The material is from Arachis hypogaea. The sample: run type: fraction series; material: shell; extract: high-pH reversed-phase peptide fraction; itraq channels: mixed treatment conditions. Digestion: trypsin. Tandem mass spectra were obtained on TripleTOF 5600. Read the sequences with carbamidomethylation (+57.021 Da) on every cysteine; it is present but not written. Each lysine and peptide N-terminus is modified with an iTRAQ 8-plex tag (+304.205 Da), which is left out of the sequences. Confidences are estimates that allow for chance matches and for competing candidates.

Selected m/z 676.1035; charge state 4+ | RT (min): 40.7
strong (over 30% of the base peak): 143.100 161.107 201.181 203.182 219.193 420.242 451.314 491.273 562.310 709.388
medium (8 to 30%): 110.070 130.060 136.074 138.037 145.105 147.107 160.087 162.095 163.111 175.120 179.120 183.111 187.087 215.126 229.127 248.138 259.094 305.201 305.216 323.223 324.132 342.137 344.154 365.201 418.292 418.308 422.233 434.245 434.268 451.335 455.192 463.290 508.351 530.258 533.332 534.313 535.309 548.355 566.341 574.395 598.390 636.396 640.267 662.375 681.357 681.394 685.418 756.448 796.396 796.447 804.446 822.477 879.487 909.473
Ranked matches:
1. DAAFIGPNENQFAILDDDK, probability 99%
Chemical formula: C106[13C]14H185N29[15N]2O39
Calculated monoisotopic mass: 2700.3856 Da
Precursor error: -0.3 ppm
Bond coverage: 11 of 18
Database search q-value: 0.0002
Neutral mass: 2700.385 Da
Order taken from the database: P7-I14
Matched peaks:
451.314 y1
566.341 y2
681.357 y3
796.396 y4
909.473 y5
420.242 b1
491.273 b2
562.310 b3
709.388 b4
822.477 b5
879.487 b6
804.446 b5-H2O
463.290 a2
534.313 a3